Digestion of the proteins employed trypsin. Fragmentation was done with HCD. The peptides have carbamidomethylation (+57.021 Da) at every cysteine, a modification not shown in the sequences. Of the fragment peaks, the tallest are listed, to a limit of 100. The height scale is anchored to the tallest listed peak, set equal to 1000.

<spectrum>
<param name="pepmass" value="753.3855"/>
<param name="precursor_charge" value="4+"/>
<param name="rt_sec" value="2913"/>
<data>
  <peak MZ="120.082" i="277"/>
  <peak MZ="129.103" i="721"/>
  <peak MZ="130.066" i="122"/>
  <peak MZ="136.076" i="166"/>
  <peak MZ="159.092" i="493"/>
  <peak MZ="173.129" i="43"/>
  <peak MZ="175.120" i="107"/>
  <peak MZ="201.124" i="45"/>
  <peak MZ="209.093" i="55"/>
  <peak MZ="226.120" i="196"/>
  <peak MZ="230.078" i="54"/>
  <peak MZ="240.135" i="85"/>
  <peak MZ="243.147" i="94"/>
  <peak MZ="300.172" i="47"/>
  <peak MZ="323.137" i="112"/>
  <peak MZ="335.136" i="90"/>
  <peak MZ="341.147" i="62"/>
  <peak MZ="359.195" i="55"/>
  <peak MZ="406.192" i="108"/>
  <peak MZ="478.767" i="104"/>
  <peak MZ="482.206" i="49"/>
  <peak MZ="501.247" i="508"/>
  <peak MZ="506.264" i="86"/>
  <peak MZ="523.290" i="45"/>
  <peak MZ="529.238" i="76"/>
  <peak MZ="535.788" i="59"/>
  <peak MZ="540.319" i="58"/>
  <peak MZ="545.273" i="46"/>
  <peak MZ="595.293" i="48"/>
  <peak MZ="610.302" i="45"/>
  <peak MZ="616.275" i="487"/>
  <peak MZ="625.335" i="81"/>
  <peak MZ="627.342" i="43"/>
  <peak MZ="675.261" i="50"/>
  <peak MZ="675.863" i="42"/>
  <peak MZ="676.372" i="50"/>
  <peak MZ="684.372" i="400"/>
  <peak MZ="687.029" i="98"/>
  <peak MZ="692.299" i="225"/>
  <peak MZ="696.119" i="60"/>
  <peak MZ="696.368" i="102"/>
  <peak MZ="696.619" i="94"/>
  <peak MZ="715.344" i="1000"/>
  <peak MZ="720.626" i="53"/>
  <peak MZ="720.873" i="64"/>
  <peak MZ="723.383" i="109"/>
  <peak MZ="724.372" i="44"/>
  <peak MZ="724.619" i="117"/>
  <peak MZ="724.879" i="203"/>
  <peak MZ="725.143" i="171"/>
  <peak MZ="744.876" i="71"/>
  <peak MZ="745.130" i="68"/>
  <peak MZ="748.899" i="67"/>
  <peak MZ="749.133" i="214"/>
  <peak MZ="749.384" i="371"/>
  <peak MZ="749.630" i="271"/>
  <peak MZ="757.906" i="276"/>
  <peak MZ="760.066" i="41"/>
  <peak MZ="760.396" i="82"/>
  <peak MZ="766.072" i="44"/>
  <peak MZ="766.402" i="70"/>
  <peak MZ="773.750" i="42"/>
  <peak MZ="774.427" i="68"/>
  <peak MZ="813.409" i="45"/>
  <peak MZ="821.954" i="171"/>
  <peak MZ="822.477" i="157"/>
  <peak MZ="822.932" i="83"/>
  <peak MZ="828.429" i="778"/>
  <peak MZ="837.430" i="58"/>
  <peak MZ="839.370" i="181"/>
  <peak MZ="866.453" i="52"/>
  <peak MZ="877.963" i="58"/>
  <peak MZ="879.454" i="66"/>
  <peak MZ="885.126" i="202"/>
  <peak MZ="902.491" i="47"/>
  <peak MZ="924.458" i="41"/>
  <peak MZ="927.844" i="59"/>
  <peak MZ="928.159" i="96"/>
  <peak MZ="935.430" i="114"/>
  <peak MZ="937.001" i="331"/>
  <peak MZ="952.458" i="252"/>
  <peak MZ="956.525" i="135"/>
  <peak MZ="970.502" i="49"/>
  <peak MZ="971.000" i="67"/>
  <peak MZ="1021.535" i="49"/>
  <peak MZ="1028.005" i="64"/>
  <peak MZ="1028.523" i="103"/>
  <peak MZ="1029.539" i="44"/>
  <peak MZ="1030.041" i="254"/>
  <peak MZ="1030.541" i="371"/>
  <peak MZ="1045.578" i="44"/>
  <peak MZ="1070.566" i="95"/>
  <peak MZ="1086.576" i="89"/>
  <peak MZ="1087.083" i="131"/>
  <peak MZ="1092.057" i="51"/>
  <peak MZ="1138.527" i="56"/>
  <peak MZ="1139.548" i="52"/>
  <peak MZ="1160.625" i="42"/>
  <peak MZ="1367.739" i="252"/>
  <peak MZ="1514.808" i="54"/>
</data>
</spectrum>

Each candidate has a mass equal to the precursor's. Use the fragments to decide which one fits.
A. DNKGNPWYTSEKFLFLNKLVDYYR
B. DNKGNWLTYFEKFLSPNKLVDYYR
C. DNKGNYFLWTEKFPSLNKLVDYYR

(C)
Tally of matched b and y ions: 17 for A, 22 for B and 30 for C.

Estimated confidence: almost certain, 99%
Peak annotations:
120.08 imm F
136.08 imm Y
159.09 imm W
173.13 internal SL-CO
175.12 y1+
201.12 internal SL
230.08 b2+
243.15 internal NK
300.17 internal LW
335.14 internal GNY
341.15 b3-NH3+
359.20 internal TEK
478.77 y7++
482.21 internal GNYF
501.25 y3+
506.26 internal TEKF
529.24 b5+
535.79 y8++
540.32 internal PSLNK
545.27 internal WTEK
610.30 internal YFLW
616.28 y4+
675.86 y11-NH3++
684.37 y11++
687.03 y16+++
692.30 b6+
696.12 y22++++
696.37 y22++++ M+1
696.62 y22++++ M+2
715.34 y5+
748.90 y12-H2O++
749.13 precursor-NH3++++
749.38 precursor-NH3++++ M+1
749.63 precursor-NH3++++ M+2
757.91 y12++
766.07 b19+++
766.40 b19+++ M+1
773.75 y18+++
821.95 y13++
828.43 y6+
837.43 b21+++
839.37 b7+
877.96 y14-NH3++
885.13 y21+++
924.46 a8+
935.43 b8-NH3+
937.00 y15++
952.46 b8+
956.53 y7+
1021.54 y16-NH3++
1028.01 b17++
1030.04 y16++
1030.54 y16++ M+1
1070.57 y8+
1086.58 y17++
1087.08 y17++ M+1
1092.06 b18++
1138.53 b9+
1367.74 y11+
1514.81 y12+